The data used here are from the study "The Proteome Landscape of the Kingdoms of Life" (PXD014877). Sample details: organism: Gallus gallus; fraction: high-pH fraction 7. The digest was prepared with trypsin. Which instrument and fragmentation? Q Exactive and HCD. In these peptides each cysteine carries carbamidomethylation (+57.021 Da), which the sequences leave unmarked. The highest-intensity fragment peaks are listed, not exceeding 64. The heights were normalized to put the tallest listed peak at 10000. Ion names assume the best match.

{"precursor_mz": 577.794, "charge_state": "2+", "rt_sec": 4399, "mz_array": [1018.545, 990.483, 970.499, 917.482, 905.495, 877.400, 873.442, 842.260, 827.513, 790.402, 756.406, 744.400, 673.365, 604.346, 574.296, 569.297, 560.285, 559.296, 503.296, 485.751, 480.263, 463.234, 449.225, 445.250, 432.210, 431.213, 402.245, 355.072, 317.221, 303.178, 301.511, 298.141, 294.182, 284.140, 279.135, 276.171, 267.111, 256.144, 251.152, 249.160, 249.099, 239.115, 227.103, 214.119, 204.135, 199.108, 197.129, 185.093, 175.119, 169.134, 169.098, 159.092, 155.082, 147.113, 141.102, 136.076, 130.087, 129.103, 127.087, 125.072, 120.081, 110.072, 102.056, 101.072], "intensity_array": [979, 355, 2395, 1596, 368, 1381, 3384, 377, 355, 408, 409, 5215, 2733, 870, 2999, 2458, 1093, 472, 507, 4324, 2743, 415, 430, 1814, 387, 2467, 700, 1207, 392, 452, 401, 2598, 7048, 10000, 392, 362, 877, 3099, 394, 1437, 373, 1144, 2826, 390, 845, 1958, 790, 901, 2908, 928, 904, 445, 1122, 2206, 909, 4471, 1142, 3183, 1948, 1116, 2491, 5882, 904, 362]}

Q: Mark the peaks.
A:
immonium E 102.056
y1 175.119
b2 185.093
y5-NH3++ 279.135
int APE 298.141
y4 445.250
y9++ 485.751
y5 574.296
y6 673.365
y7 744.400
y8 873.442
y9 970.499

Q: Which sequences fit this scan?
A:
- [+42.0106]-AAPEAVEGNVR (0.99)

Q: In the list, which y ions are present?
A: y1, y4, y5, y6, y7, y8 and y9.